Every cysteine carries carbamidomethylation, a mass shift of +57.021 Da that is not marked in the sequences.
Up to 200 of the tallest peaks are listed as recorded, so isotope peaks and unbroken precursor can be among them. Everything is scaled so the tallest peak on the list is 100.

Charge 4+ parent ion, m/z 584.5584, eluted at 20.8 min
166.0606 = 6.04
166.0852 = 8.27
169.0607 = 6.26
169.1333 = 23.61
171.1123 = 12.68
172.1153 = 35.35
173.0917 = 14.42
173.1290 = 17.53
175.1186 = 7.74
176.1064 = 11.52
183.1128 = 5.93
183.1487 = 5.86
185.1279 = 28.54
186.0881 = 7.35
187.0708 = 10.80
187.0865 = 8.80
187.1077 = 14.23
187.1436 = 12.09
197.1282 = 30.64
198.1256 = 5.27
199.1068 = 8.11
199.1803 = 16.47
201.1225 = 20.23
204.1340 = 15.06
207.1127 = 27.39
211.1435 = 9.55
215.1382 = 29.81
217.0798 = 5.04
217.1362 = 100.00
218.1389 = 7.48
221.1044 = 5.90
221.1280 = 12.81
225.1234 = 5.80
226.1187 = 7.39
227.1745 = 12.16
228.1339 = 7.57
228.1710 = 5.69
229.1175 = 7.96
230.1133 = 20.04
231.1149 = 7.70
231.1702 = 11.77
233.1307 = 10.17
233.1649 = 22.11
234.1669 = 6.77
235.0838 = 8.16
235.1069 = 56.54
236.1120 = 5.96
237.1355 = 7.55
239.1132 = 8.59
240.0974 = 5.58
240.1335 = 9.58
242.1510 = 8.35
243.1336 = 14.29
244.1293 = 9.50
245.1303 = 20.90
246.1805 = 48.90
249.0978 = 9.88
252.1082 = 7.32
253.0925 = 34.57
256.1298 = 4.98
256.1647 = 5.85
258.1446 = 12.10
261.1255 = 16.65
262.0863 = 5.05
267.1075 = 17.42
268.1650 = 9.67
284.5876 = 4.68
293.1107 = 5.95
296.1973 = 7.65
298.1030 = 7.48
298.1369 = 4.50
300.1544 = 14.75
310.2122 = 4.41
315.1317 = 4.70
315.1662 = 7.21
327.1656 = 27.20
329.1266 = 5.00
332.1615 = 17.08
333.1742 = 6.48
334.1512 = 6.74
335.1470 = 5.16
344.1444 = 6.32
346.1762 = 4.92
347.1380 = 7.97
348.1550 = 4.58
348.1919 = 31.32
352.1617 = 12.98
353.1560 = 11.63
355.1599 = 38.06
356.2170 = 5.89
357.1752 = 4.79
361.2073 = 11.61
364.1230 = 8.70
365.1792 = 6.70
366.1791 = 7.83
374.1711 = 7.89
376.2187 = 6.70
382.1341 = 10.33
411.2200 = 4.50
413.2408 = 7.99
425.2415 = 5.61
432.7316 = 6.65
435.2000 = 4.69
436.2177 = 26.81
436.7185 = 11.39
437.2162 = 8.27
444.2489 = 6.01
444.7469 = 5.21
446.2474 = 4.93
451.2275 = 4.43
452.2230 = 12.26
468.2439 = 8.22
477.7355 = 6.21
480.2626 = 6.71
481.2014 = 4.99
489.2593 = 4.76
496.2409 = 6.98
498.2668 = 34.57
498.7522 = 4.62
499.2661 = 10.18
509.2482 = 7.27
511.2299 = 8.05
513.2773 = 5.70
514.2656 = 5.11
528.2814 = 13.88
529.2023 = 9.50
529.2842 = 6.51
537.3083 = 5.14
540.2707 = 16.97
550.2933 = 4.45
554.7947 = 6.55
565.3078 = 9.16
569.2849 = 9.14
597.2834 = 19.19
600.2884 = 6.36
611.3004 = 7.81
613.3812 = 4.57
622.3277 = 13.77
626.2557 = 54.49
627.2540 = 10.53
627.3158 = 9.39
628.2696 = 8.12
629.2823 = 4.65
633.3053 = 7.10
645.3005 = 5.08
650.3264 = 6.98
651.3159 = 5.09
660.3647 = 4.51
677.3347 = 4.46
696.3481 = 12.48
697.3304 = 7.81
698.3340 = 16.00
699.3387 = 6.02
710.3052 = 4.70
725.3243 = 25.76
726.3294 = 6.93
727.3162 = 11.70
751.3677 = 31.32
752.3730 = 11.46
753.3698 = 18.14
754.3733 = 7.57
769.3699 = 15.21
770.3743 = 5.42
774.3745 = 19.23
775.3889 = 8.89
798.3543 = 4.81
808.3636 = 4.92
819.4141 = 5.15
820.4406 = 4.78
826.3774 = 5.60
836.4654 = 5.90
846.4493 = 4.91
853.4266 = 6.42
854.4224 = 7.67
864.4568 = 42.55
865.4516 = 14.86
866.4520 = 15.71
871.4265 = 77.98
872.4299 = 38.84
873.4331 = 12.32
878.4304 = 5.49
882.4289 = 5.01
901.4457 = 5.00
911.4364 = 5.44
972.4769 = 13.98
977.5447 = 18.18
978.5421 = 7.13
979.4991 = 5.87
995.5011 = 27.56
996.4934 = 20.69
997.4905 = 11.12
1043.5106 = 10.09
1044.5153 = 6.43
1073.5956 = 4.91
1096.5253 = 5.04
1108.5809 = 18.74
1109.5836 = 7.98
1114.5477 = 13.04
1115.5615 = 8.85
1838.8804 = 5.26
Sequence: MLTNHVGIELLAATPFEHDVK
Probability correct: 99%
Modified residues: none
Monoisotopic mass: 2334.2042 Da
Mass error: +0.1 ppm
Cleavages seen: 17 of 20
Residues the ladder does not order: M1-L2, N4-H5, V20-K21
Assignments: a2 at 217.1362, y7 at 871.4265, internal-PFEHD at 626.2557, y2 at 246.1805, y7+i at 872.4299, y4 at 498.2668, b9 at 995.5011, y7^2 at 436.2177, internal-PFEHDV at 725.3243, b2 at 245.1303, y6 at 774.3745, b5 at 597.2834, b10 at 1108.5809, b7 at 753.3698, b8 at 866.4520, internal-GIE at 300.1544, y8 at 972.4769, y14^3 at 528.2814, y10 at 1114.5477, internal-HDV at 352.1617, b6 at 696.3481, y7+2i at 873.4331, internal-TNHV at 452.2230, internal-TNH at 353.1560, y3 at 361.2073, y7^2+i at 436.7185, internal-PFEHD+i at 627.2540, internal-EHD at 382.1341, y4+i at 499.2661, y9 at 1043.5106, internal-AAT at 244.1293, internal-FEHD at 529.2023, y5 at 627.3158, a5 at 569.2849, internal-EHD-H2O at 364.1230, y7^2+2i at 437.2162, internal-PFEH at 511.2299, internal-GIEL at 413.2408, b10+i at 1109.5836, internal-PFE at 374.1711, b7+i at 754.3733, a2+i at 218.1389, internal-AAT-H2O at 226.1187, internal-PFEHDV+i at 726.3294, b10^2 at 554.7947, y9+i at 1044.5153, y7-H2O at 853.4266, y8-H2O^2 at 477.7355, internal-IEL at 356.2170, b18-NH3^2 at 979.4991, internal-LAA at 256.1647, y2-H2O at 228.1710, internal-TNH-H2O at 335.1470, y10-H2O at 1096.5253, internal-EHDV at 481.2014, b3 at 346.1762, b16-NH3^2 at 846.4493, y15^2 at 820.4406

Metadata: Cleavage enzyme: trypsin. Note that the data were acquired on Q Exactive with HCD fragmentation.